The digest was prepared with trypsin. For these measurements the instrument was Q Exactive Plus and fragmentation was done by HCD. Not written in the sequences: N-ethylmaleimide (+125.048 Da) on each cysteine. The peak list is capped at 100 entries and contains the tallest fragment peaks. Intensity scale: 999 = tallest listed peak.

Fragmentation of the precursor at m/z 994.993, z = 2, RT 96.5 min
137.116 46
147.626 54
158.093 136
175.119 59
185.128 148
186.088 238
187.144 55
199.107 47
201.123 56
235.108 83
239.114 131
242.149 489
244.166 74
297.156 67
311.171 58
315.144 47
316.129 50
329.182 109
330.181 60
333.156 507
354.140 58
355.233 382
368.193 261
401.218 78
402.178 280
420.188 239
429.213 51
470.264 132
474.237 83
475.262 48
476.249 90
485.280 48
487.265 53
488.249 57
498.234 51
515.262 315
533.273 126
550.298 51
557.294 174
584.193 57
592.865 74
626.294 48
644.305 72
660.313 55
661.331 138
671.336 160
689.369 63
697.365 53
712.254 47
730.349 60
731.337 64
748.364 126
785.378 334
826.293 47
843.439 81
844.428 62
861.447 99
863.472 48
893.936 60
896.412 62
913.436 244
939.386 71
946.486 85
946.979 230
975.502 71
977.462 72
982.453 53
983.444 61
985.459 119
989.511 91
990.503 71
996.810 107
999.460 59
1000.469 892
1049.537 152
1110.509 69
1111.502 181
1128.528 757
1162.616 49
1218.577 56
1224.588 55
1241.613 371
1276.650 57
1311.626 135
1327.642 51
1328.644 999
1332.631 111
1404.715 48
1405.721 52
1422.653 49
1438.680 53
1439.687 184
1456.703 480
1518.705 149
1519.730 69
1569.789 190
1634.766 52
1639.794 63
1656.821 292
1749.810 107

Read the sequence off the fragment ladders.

The neutral mass of the precursor (m/z 994.993, 2+) is 1987.971 Da.

y series, C-terminal end first, starting from the mass of water plus a proton (19.018):
y1 185.128: +166.110 = R(+10.01)
y2 242.149: +57.021 = G
y3 355.233: +113.084 = L/I
y4 470.264: +115.031 = D
y5 557.294: +87.030 = S
y6 671.336: +114.042 = N
y7 785.378: +114.042 = N
y8 913.436: +128.058 = Q
y9 1000.469: +87.033 = S
y10 1128.528: +128.059 = Q
y11 1241.613: +113.085 = L/I
y12 1328.644: +87.031 = S
y13 1456.703: +128.059 = Q
y14 1569.789: +113.086 = L/I
y15 1656.821: +87.032 = S
The whole peptide (MH+) lies 332.16 above the last y ion, matching an unresolved gap

b ladder, starting at 1.007 for a proton, read from the N-terminus:
b2 186.088: +185.081 = a gap that may be A + N, or G + Q (this step gives no order)
b3 333.156: +147.068 = F
b4 420.188: +87.032 = S
b5 533.273: +113.085 = L/I
b6 661.331: +128.058 = Q
b7 748.364: +87.033 = S
b8 861.447: +113.083 = L/I
b9 989.511: +128.064 = Q

Together the steps give <185.081>FSLQSLQSQNNSDLGR(+10), with each open stretch written as its mass. L is written for L/I.

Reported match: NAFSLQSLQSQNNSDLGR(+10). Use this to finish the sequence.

185.081: NA, 185.080 by calculation
Whole peptide: calculated 1987.959 Da, measured 1987.971.

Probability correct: 0.99
Peak identities: 1328.644 is y12+, 1000.469 is y9+, 1128.528 is y10+, 333.156 is b3+, 242.149 is y2+, 1456.703 is y13+, 355.233 is y3+, 1241.613 is y11+, 785.378 is y7+, 515.262 is b5-H2O+, 1656.821 is y15+, 402.178 is b4-H2O+, 913.436 is y8+, 420.188 is b4+, 186.088 is b2+, 1569.789 is y14+, 1439.687 is y13-NH3+, 1111.502 is y10-NH3+, 557.294 is y5+, 671.336 is y6+, 185.128 is y1+, 661.331 is b6+, 158.093 is a2+, 1311.626 is y12-NH3+, 470.264 is y4+, 533.273 is b5+, 748.364 is b7+, 329.182 is int SLQ, 861.447 is b8+, 989.511 is b9+, 476.249 is int FSLQ, 235.108 is int FS, 843.439 is b8-H2O+, 644.305 is b6-NH3+, 1110.509 is y10-H2O+, 731.337 is b7-NH3+, 1639.794 is y15-NH3+, 844.428 is b8-NH3+, 896.412 is y8-NH3+, 983.444 is y9-NH3+, 730.349 is b7-H2O+, 893.936 is y16-NH3++, 311.171 is int SLQ-H2O, 201.123 is int SL, 1224.588 is y11-NH3+, 982.453 is y9-H2O+, 316.129 is b3-NH3+, 315.144 is b3-H2O+